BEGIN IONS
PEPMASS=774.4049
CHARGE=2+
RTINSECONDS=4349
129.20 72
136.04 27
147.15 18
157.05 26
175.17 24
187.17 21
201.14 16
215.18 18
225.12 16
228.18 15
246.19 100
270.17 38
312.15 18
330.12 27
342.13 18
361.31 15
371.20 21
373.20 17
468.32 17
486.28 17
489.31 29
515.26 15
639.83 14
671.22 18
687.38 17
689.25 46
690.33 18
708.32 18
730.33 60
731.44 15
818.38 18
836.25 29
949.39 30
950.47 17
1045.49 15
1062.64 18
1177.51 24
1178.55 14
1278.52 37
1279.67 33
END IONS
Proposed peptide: GVITDILEW[Dioxidation]KDAR (prob. 0.90)
Chemical formula: C68H110N18O23; Calculated mass: 1546.7991 Da; Mass error: -2.5 ppm; Share of listed intensity explained: 67%; Backbone bonds with an ion: 10 of 12; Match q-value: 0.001; From protein: acetyl-CoA carboxylase (LOC108715603, A0A1L8HZX3); Species: Xenopus laevis; Order not shown by the fragments: G1-V2, E8-W9
Assignments: 175.17: y1, 246.19: y2, 361.31: y3, 489.31: y4, 836.25: y6, 949.39: y7, 1062.64: y8, 1177.51: y9, 1278.52: y10, 639.83: y10 2+, 157.05: b2, 270.17: b3, 371.20: b4, 486.28: b5, 228.18: y2-H2O, 689.25: y5-H2O, 818.38: y6-H2O, 1045.49: y8-NH3, 468.32: b5-H2O, 129.20: a2, 687.38: b12 2+ or y11-H2O 2+, 950.47: y7 isotope, 1178.55: y9 isotope, 1279.67: y10 isotope

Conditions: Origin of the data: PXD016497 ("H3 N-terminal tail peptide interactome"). Source organism: Xenopus laevis. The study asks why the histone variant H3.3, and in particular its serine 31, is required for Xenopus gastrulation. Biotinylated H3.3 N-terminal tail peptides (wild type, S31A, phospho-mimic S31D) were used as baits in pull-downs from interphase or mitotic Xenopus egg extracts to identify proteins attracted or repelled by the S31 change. Recorded for this sample: material: egg extract; extract: biotinylated H3.3 N-terminal tail peptide pull-down, streptavidin beads. The enzyme used for digestion was trypsin. Note that the data were acquired on Orbitrap Fusion with HCD fragmentation. The fragment scans are low resolution (about ±0.5 m/z).